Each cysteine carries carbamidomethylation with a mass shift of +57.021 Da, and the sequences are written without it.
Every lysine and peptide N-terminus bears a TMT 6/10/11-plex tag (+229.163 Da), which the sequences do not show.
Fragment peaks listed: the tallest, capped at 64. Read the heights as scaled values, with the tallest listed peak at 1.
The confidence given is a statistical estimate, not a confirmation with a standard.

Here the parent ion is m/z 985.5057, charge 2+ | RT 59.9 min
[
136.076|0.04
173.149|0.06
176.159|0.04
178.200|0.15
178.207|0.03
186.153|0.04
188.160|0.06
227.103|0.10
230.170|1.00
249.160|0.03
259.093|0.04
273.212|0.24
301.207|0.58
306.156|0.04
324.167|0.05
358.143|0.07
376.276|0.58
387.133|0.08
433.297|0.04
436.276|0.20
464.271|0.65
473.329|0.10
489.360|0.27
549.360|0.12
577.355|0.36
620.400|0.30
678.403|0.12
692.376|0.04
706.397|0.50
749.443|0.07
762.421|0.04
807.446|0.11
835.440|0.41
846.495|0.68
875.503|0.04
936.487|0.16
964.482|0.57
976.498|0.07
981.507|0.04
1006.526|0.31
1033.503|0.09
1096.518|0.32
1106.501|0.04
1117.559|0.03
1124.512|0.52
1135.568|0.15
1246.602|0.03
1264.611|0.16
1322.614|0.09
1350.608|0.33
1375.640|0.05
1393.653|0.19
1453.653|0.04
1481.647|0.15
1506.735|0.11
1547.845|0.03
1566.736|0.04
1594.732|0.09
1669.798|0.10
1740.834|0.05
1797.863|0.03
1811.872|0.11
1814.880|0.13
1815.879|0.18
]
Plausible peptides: {"AYLEEECPEMLK": "99%"}
Modifications: only the fixed ones | Formula: C81[13C]8H142N16[15N]2O27S2 | Error: +1.3 ppm | Protein's organism: Mus musculus
What each peak is: Y immonium (136.076); internal PE (227.103); cleaved tag (230.170); internal EE (259.093); a1 (273.212); b1 (301.207); internal PEM (358.143); y1 (376.276); internal ECP (387.133); a2 (436.276); b2 (464.271); y2 (489.360); a3 (549.360); b3 (577.355); y3 (620.400); a4 (678.403); b4 (706.397); y4 (749.443); a5 (807.446); b5 (835.440); y5 (846.495); a6 (936.487); b6 (964.482); parent-H2O(2+) (976.498); y6 (1006.526); a7 (1096.518); b7-H2O (1106.501); y7-H2O (1117.559); b7 (1124.512); y7 (1135.568); y8-H2O (1246.602); y8 (1264.611); a9 (1322.614); b9 (1350.608); y9-H2O (1375.640); y9 (1393.653); a10 (1453.653); b10 (1481.647); y10 (1506.735); a11 (1566.736); b11 (1594.732); y11 (1669.798)

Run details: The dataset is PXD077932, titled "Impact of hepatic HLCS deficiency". The sample was sourced from Mus musculus. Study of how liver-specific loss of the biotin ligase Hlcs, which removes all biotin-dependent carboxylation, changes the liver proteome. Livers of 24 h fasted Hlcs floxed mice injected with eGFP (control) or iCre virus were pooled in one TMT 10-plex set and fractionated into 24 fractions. The sample: run type: fraction series; material: liver; genotype: Hlcs floxed; time: 24 h fasted; tmt mix: eGFP-injected control and iCre-injected Hlcs liver knockout; fraction: 16. Peptides were generated by digestion with trypsin. Peptides were fragmented with HCD and the spectra were recorded on Orbitrap Fusion Lumos.